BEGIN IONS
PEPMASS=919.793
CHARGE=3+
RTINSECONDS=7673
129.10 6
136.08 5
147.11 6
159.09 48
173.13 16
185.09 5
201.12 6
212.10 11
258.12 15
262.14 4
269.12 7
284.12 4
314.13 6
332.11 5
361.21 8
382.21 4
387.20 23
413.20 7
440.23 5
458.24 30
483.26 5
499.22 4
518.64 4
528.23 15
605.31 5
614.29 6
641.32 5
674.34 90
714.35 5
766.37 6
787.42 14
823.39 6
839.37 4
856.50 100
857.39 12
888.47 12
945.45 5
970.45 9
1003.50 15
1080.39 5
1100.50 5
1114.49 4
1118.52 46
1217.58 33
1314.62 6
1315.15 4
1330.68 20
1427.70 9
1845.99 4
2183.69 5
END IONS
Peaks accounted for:
  147.11 y1
  262.14 y2
  361.21 y3
  674.34 y6
  787.42 y7
  888.47 y8
  1003.50 y9
  1118.52 y10
  1217.58 y11
  1330.68 y12
  201.12 b2
  387.20 b3
  458.24 b4
  605.31 b5
  945.45 b9
  1314.62 b13
  1427.70 b14
  129.10 y1-H2O
  1100.50 y10-H2O
  440.23 b4-H2O
  173.13 a2
  185.09 int(PS)
  212.10 int(PN)
  258.12 int(WA)
  269.12 int(GPN)
  284.12 int(PDA)
  314.13 int(PSE)
  332.11 int(DDT)
  382.21 int(GPNI)
  413.20 int(PSEV)
  528.23 int(PSEVD)
  159.09 imm W
Putative peptide: SIWAFGPDATGPNILVDDTLPSEVDK
Certainty: almost certain, 99%
Runners-up: none close
Mods: none | Calculated mass: 2756.3545 Da | Cleavages seen: 16 of 25 | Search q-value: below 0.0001 | Order not shown by the fragments: S1-I2, G6-A9, T10-N13, P21-E23

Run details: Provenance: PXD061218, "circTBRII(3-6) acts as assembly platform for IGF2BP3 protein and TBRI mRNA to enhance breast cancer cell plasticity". Organism(s): Homo sapiens. Proteolysis: trypsin. Instrument: Orbitrap Exploris 480 (fragmentation by HCD).